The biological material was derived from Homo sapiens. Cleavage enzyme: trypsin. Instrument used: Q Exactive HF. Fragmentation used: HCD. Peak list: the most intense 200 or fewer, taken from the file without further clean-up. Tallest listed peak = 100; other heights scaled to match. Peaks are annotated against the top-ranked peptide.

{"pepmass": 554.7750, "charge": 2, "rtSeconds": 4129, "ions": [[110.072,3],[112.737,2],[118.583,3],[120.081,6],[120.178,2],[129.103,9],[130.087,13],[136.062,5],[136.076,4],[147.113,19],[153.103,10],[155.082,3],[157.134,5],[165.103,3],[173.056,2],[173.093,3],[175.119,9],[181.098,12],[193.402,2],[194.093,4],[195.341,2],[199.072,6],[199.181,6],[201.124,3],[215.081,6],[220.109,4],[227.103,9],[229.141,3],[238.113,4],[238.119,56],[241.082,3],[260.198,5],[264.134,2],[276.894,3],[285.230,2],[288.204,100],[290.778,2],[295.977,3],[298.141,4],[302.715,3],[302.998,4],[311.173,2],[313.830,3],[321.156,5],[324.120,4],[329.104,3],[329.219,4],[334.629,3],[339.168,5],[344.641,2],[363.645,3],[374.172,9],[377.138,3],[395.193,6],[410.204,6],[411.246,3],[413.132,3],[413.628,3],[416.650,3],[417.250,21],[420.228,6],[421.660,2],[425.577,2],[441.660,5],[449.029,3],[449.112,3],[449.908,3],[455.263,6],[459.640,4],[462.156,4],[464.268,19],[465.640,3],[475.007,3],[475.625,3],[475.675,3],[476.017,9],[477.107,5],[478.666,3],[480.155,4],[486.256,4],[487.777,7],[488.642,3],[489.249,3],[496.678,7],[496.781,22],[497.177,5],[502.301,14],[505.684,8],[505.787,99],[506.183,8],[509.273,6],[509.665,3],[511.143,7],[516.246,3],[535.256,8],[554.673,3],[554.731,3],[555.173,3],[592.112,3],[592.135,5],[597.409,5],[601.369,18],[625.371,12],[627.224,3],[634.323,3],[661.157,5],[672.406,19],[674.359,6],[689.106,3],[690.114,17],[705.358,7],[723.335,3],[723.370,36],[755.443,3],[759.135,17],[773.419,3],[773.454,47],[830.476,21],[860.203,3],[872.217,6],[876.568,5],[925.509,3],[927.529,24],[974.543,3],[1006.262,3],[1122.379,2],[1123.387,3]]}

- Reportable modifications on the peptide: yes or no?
  Yes, the following: phosphorylation on T1.

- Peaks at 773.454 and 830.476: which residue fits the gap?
  The interval measures 57.022 and matches glycine (G), residue mass 57.021.

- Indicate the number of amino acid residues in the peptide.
  Residues: 10.

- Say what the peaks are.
  175.12 is y1 +R; 288.20 is y2 +L; 502.30 is y4 +VD; 601.37 is y5 +V; 672.41 is y6 +A; 773.45 is y7 +T; 830.48 is y8 +G; 927.53 is y9 +P; 464.27 is y9++; 755.44 is y7-H2O; 455.26 is y9-H2O++; 181.10 is b2-H3PO4; 238.12 is b3-H3PO4; 339.17 is b4-H3PO4; 410.20 is b5-H3PO4; 509.27 is b6-H3PO4; 723.37 is b8-H3PO4; 505.79 is precursor-H3PO4++; 155.08 is internal PG; 173.09 is internal TA

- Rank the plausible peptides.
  {"T(+79.97)PGTAVVDLR": "near certain"}

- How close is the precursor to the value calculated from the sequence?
  theoretical_mz=554.7735; error=+2.6 ppm.